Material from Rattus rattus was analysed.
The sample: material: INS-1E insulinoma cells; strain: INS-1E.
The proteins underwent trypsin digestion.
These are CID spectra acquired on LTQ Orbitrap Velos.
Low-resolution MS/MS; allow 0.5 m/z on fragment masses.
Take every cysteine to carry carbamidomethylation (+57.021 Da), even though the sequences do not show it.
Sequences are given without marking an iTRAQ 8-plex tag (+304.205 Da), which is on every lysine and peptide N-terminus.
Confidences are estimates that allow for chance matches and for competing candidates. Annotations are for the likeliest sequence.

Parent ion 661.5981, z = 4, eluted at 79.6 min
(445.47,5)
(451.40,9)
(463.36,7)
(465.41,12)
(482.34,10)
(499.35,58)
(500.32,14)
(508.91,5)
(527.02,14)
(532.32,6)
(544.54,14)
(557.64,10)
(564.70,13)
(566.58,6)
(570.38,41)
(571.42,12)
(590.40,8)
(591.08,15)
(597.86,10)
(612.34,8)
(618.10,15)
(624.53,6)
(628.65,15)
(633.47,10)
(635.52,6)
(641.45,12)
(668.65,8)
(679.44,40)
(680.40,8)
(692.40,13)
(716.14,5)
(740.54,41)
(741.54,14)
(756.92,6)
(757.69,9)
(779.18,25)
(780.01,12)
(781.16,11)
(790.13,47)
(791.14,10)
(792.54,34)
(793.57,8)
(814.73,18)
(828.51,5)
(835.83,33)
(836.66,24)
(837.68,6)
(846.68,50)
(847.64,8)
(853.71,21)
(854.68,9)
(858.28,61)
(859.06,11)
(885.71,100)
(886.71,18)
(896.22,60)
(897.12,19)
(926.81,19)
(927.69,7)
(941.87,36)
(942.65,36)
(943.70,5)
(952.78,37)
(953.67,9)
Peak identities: -
Match: not identified
Precursor neutral mass: 2642.363 Da